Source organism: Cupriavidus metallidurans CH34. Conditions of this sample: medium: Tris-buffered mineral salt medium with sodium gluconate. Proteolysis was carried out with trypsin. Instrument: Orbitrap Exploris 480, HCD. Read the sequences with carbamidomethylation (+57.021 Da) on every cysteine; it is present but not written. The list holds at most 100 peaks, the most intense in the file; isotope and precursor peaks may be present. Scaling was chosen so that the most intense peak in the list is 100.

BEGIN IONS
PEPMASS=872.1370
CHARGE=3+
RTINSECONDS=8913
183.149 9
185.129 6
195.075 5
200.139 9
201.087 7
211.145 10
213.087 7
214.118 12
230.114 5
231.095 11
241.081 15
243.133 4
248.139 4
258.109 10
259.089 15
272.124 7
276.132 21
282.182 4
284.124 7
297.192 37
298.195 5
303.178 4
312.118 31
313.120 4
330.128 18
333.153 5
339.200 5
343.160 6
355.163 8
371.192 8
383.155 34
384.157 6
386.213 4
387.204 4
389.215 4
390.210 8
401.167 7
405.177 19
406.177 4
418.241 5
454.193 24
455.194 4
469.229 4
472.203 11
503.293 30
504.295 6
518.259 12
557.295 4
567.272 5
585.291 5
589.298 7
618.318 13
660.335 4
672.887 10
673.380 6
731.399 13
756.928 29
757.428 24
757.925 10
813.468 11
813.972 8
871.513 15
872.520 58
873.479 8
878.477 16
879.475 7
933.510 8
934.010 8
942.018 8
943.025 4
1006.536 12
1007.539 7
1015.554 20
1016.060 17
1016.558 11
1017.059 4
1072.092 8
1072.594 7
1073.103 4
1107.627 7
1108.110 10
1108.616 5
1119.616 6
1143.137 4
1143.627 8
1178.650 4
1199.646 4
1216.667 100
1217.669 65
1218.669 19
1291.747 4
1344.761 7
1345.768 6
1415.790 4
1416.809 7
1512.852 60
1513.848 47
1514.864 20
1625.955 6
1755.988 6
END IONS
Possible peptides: {"EEAAALFQELPAKPLQFIDISAGR": "very strong, 99%"}
Modified residues: none
Monoisotopic mass: 2613.3803 Da
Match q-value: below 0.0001
Source protein: Phosphoribosylformylglycinamidine synthase (purL, Q1LM77)
Assignments:
183.149 int LP-28
185.129 int AL
200.139 int AK
201.087 int EA
211.145 int LP
214.118 int AAA
230.114 int QE-28
231.095 a2
241.081 b2-18
243.133 int EL
248.139 int FQ-28
258.109 int QE
259.089 b2
272.124 int EAA
276.132 int FQ
282.182 int LPA
297.192 int PAK
298.195 int PAK M+1
303.178 y3
312.118 b3-18
313.120 b3-18 M+1
330.128 b3
339.200 int PLQ
343.160 int EAAA
371.192 int QEL
383.155 b4-18
384.157 b4-18 M+1
389.215 int LFQ
390.210 y4
401.167 b4
405.177 int FQE
406.177 int FQE M+1
454.193 b5-18
455.194 b5-18 M+1
472.203 b5
503.293 y5
504.295 y5 M+1
518.259 int LFQE
557.295 a6
567.272 b6-18
585.291 b6
618.318 y6
672.887 y12^2
731.399 y7
756.928 y14^2
757.428 y14^2 M+1
757.925 y14^2 M+2
813.468 y15^2
813.972 y15^2 M+1
878.477 y8
879.475 y8 M+1
933.510 b17-18^2
934.010 b17-18^2 M+1
942.018 y17^2
1006.536 y9
1007.539 y9 M+1
1015.554 y18^2
1016.060 y18^2 M+1
1016.558 y18^2 M+2
1017.059 y18^2 M+3
1072.092 y19^2
1072.594 y19^2 M+1
1073.103 y19^2 M+2
1107.627 y20^2
1119.616 y10
1143.137 y21^2
1178.650 y22^2
1199.646 y11-17
1216.667 y11
1217.669 y11 M+1
1218.669 y11 M+2
1344.761 y12
1345.768 y12 M+1
1415.790 y13
1512.852 y14
1513.848 y14 M+1
1514.864 y14 M+2
1625.955 y15